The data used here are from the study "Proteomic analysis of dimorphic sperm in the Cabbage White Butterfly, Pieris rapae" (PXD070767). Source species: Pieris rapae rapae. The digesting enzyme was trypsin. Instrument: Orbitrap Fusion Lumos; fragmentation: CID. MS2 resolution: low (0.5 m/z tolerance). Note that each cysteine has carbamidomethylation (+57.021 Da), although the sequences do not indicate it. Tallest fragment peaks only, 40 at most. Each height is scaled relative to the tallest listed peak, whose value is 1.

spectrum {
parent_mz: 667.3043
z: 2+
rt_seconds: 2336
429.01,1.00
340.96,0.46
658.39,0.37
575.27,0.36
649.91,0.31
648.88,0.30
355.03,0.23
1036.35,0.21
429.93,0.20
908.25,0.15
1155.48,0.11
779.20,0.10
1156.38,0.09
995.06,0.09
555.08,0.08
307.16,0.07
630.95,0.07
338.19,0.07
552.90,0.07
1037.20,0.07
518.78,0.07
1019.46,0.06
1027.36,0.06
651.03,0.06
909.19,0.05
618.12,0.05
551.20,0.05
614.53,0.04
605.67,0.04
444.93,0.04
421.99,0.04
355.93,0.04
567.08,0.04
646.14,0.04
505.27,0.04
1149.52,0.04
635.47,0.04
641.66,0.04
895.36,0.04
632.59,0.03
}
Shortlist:
- LAIQENNEDKC: 99%
PTMs: only the fixed ones | Theoretical neutral mass: 1332.5980 Da | Bond coverage: 8 of 10 | Source protein: Uncharacterized protein (PMACD_LOCUS8473, A0A821T6X0)
Peak labels:
658.39: precursor-H2O++
575.27: y9++
1036.35: y8
908.25: y7
1155.48: b10
779.20: y6
1156.38: b10 isotope
555.08: b5
307.16: y2
1037.20: y8 isotope
518.78: y8++
1027.36: b9
909.19: y7 isotope
551.20: y4
421.99: y3
1149.52: y9
895.36: b8-NH3